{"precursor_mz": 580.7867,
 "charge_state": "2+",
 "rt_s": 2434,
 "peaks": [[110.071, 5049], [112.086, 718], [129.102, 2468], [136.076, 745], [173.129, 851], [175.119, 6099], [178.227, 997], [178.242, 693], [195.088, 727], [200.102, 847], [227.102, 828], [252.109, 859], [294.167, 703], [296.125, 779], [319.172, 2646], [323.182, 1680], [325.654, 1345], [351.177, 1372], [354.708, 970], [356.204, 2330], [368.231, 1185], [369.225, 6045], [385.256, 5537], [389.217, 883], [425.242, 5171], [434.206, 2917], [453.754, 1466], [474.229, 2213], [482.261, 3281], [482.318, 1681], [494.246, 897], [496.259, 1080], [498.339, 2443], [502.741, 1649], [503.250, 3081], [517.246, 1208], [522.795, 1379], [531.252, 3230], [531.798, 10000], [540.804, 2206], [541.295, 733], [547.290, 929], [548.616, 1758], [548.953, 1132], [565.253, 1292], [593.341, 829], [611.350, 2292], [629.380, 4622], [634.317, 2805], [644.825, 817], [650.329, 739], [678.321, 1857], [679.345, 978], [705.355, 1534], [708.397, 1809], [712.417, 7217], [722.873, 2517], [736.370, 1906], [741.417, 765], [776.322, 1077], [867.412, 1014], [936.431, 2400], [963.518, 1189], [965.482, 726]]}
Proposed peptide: VGGHT[Phospho]MLPIR
Confidence in the match: very high, 99%
Alternative assignments: none in contention
Modified residues: phosphorylation on T5
Monoisotopic mass: 1159.5573 Da
Cleavages seen: 8 of 9
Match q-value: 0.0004
Observed mass: 1159.559 Da
Residues the ladder does not order: P8-I9
Assignments: 175.119 = y1 +R | 385.256 = y3 +PI | 498.339 = y4 +L | 629.380 = y5 +M | 474.229 = y7++ +HT[Phospho] | 502.741 = y8++ +G | 531.252 = y9++ +G | 351.177 = b4 | 776.322 = b7 +T[Phospho]ML | 368.231 = y3-NH3 | 712.417 = y6-H3PO4 | 425.242 = y7-H3PO4++ | 453.754 = y8-H3PO4++ | 963.518 = y9-H3PO4 | 482.261 = y9-H3PO4++ | 565.253 = b6-H3PO4 | 129.102 = a2 | 323.182 = a4 | 531.798 = parent-H3PO4++ | 195.088 = int. GH | 252.109 = int. GGH | 110.071 = H immonium | 112.086 = R-NH3 immonium

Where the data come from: Sample organism: Mus musculus. Sample conditions: strain: C57; material: sensorimotor cortex homogenate; treatment: alpha-synuclein preformed fibrils; time: 3 months post-injection; extract: phosphopeptide enrichment (PolyMAC). Protease used: trypsin. Spectra from Orbitrap Fusion Lumos, fragmentation method HCD.